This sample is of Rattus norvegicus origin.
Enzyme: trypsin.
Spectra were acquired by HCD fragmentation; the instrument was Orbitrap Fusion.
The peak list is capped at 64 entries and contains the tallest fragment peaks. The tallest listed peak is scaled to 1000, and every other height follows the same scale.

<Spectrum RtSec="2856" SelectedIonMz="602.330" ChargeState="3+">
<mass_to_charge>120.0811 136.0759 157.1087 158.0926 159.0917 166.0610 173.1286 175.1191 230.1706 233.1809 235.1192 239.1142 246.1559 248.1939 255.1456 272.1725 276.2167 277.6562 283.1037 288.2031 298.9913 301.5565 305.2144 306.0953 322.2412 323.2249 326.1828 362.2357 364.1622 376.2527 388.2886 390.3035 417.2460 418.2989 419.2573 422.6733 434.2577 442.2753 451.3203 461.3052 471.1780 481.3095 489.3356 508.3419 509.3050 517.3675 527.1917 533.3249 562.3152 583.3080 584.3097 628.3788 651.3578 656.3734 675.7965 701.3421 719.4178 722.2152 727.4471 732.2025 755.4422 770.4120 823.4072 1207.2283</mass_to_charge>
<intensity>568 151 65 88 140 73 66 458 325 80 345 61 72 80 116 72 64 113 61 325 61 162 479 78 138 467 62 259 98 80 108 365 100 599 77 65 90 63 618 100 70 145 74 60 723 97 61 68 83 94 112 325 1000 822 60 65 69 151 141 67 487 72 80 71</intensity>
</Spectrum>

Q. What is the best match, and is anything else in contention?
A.
* (tmtpro)-GFFVVQGDPHELR, 99%

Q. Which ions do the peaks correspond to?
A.
120.0811: F immonium
157.1087: y1-H2O
158.0926: y1-NH3
175.1191: y1
235.1192: PH internal
277.6562: y4 2+
288.2031: y2
305.2144: tag ion
326.1828: y5 2+
362.2357: b1
364.1622: PHE internal
417.2460: y3
481.3095: a2
509.3050: b2
628.3788: a3
651.3578: y5
656.3734: b3
727.4471: a4
755.4422: b4
823.4072: y7

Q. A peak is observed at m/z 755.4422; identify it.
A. m/z 755.4422, ion b4, the first 4 residues (GFFV), charge 1+.

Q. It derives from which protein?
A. Sortilin-related receptor (Sorl1, P0DSP1), residues 47 to 59.

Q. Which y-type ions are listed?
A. y1, y2, y3, y4, y5 and y7.